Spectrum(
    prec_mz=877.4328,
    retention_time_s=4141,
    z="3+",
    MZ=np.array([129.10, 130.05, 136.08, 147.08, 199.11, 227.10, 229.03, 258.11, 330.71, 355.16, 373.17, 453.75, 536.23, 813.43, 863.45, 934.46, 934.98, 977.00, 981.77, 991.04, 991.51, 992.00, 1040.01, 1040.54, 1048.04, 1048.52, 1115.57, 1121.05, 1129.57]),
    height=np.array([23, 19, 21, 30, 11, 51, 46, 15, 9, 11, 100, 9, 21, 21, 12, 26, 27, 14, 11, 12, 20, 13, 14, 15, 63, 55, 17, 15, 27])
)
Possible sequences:
1) KTLAGDVHIVRGDFDENLNYPEQ [tentative, 60%]
Measured neutral mass: 2629.277 Da
Interpreted peaks: 147.08 y1, 373.17 y3, 536.23 y4, 934.46 b17++, 1048.04 b19++, 1129.57 b20++, 130.05 y1-NH3, 258.11 y2-H2O, 355.16 y3-H2O, 1121.05 b20-NH3++, 199.11 int. PE-CO, 227.10 int. PE, 136.08 immonium Y

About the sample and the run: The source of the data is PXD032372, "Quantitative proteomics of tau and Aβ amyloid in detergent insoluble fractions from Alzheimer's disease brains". organism=Homo sapiens. Sample conditions: material: frontal cortex; clinical group: Alzheimer's disease. The peptides come from proteins digested with Lys-N. Data were collected with HCD fragmentation on Orbitrap Eclipse.